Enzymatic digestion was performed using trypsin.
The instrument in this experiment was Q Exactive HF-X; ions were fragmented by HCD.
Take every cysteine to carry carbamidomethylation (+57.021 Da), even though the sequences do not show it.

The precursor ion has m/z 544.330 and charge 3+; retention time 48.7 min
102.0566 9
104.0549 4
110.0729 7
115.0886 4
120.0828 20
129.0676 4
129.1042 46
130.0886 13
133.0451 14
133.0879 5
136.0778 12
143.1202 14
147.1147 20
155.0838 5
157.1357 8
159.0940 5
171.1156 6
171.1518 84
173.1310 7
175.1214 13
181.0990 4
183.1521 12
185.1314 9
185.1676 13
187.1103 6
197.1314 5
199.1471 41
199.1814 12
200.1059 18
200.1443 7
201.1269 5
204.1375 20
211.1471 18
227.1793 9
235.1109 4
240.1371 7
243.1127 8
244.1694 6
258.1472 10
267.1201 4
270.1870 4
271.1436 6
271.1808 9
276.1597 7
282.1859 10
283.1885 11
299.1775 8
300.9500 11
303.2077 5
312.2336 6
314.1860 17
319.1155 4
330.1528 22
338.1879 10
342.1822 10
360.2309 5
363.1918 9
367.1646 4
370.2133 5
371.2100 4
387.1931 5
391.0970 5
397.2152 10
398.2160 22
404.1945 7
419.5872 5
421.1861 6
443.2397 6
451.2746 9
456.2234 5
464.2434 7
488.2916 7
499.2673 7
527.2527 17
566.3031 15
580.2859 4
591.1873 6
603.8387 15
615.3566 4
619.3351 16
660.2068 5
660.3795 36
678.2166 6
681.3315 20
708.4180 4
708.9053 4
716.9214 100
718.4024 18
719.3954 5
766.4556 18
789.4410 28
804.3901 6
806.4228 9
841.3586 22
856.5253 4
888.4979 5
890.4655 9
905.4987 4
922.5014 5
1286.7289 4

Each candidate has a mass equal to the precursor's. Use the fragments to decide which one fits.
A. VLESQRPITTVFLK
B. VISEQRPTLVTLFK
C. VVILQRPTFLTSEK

Answer C: VVILQRPTFLTSEK. b and y ions with a match: 4 for A, 3 for B and 11 for C.

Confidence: 0.99
Peak labels: 102.0566 imm E; 120.0828 imm F; 129.1042 y1-H2O+; 130.0886 y1-NH3+; 147.1147 y1+; 171.1518 a2+; 199.1471 b2+; 258.1472 y2-H2O+; 276.1597 y2+; 312.2336 b3+; 363.1918 y3+; 464.2434 y4+; 603.8387 y10++; 660.3795 y11++; 716.9214 y12++; 766.4556 y13++; 922.5014 y8+